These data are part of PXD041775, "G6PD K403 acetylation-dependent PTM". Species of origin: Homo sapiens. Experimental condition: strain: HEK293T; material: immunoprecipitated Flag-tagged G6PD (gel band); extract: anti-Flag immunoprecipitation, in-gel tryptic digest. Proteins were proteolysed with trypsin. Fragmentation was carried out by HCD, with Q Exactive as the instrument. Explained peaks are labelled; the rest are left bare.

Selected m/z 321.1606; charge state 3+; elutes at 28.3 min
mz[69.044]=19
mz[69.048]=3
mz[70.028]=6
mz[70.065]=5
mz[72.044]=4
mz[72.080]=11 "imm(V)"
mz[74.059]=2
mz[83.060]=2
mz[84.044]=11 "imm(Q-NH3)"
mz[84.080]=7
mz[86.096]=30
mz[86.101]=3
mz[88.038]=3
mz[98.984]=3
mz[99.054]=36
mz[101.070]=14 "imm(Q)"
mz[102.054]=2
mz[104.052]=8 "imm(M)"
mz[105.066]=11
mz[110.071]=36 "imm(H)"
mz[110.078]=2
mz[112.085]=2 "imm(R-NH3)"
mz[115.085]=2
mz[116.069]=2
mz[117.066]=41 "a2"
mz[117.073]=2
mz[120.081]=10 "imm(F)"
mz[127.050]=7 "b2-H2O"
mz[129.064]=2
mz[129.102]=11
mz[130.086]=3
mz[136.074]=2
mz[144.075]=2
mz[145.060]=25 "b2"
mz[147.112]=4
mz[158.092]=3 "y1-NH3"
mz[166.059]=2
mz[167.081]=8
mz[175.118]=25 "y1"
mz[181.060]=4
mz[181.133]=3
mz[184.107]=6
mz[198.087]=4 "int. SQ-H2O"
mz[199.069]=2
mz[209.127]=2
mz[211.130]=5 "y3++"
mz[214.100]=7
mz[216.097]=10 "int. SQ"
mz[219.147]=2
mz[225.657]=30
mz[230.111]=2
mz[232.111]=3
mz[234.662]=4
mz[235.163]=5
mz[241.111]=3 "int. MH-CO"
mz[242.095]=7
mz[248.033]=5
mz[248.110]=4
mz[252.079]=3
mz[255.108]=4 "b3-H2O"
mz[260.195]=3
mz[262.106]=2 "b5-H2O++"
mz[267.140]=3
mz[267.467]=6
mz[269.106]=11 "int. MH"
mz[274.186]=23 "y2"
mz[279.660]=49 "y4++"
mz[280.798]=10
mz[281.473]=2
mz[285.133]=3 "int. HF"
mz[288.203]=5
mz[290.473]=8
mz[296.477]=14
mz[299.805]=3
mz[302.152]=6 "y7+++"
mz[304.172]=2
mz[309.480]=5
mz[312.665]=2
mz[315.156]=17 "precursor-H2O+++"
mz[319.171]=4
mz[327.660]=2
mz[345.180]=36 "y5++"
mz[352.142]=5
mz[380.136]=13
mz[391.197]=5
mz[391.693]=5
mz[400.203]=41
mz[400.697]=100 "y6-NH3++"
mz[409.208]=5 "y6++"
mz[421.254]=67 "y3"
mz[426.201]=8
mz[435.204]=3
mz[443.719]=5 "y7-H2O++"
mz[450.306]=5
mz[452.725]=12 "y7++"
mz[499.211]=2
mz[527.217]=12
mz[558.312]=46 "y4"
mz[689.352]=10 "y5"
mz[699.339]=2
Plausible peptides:
1. GSQMHFVR: 0.99
Calculated mass: 960.4600 Da
Precursor mass error: +0.0 ppm
Explained intensity: 58%
Bond coverage: 7 of 7
Termini: one end was not made by the enzyme